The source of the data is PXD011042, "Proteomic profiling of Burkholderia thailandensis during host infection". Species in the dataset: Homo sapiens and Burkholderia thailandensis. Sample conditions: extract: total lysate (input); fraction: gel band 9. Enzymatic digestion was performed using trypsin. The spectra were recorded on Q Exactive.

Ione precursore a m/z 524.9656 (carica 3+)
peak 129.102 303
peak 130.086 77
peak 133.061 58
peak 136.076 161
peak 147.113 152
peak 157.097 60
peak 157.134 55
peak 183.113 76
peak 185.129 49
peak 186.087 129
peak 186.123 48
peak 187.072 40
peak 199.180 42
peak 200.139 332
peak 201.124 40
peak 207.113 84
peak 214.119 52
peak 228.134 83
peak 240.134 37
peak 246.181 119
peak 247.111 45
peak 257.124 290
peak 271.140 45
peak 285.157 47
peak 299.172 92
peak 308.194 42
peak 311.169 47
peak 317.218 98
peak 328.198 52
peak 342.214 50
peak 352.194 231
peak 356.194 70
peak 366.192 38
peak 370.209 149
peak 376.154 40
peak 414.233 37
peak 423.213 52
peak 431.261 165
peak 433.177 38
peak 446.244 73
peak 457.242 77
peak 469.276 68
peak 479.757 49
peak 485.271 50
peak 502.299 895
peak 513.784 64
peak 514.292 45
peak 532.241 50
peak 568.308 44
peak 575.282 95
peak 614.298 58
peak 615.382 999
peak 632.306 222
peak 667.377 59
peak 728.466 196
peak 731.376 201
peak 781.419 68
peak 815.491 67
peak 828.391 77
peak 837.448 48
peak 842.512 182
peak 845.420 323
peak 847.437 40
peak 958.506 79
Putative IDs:
1. AKM[+15.9949]VEGVNILANAVK (prob. 99%)
Modified residues: oxidation on M3; Molecular formula: C68H121N19O21S; Precursor error: +2.8 ppm; Share of listed intensity explained: 84%; From protein: Chaperonin GroEL (groEL, P58723); Protein's organism: Burkholderia thailandensis
Fragment annotation:
- 147.113: y1
- 246.181: y2
- 317.218: y3
- 431.261: y4
- 502.299: y5
- 615.382: y6
- 308.194: y6++
- 728.466: y7
- 842.512: y8
- 200.139: b2
- 446.244: b4
- 575.282: b5
- 632.306: b6
- 731.376: b7
- 366.192: b7++
- 845.420: b8
- 423.213: b8++
- 958.506: b9
- 479.757: b9++
- 129.102: y1-H2O
- 130.086: y1-NH3
- 414.233: y4-NH3
- 485.271: y5-NH3
- 183.113: b2-NH3
- 568.308: b6-CH4SO
- 614.298: b6-H2O
- 667.377: b7-CH4SO
- 781.419: b8-CH4SO
- 828.391: b8-NH3
- 157.097: internal-GV
- 157.134: internal-LA-CO
- 185.129: internal-LA
- 186.087: internal-AN
- 186.123: internal-VN-CO
- 187.072: internal-EG
- 214.119: internal-VN
- 228.134: internal-NI
- 247.111: internal-M[+15.9949]V
- 257.124: internal-ANA
- 271.140: internal-GVN
- 285.157: internal-NAV
- 299.172: internal-LAN
- 356.194: internal-ANAV
- 370.209: internal-LANA
- 376.154: internal-M[+15.9949]VE
- 433.177: internal-M[+15.9949]VEG